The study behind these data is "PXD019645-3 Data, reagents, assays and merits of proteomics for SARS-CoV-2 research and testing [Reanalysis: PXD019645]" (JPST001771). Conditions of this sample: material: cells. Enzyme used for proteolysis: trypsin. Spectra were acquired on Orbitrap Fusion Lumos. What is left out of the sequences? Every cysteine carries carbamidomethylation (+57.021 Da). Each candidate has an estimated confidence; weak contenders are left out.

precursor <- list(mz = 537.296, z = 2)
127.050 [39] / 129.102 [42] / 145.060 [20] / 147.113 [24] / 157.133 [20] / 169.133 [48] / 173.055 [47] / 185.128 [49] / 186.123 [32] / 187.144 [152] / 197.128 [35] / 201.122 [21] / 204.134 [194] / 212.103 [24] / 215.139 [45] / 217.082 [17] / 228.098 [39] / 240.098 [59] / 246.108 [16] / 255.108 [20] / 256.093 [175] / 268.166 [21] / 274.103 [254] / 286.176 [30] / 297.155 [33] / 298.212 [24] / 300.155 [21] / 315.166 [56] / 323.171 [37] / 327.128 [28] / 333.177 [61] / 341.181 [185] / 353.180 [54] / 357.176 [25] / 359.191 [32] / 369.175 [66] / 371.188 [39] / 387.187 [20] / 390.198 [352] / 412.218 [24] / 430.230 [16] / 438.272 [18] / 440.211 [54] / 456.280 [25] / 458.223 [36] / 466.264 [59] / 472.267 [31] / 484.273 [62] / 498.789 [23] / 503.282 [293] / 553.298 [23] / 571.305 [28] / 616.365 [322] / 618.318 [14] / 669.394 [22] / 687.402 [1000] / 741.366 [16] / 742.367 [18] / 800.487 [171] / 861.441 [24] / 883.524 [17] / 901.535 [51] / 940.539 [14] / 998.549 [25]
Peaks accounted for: 147.113 = y1 +K, 204.134 = y2 +G, 333.177 = y3 +E, 390.198 = y4 +G, 503.282 = y5 +L, 616.365 = y6 +L, 687.402 = y7 +A, 800.487 = y8 +I, 901.535 = y9 +T, 173.055 = b2 +GD, 274.103 = b3 +T, 387.187 = b4 +I, 458.223 = b5 +A, 571.305 = b6 +L, 129.102 = y1-H2O, 186.123 = y2-H2O, 315.166 = y3-H2O, 669.394 = y7-H2O, 883.524 = y9-H2O, 998.549 = y10-H2O, 256.093 = b3-H2O, 369.175 = b4-H2O, 440.211 = b5-H2O, 553.298 = b6-H2O, 145.060 = a2, 246.108 = a3, 359.191 = a4, 430.230 = a5, 157.133 = int. IA-CO, 185.128 = int. IA, 187.144 = int. TI-CO, 197.128 = int. TI-H2O, 215.139 = int. TI, 217.082 = int. DT, 268.166 = int. TIA-H2O, 286.176 = int. TIA, 298.212 = int. IAL, 300.155 = int. LGE, 357.176 = int. LGEG
Proposed peptide: GDTIALLGEGK
Reliability: high, 99%
Modified residues: none
Formula: C46H80N12O17
Bond coverage: 9 of 10
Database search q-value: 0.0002
Precursor neutral mass: 1072.577 Da
Order not fixed by the main ion series: G1-D2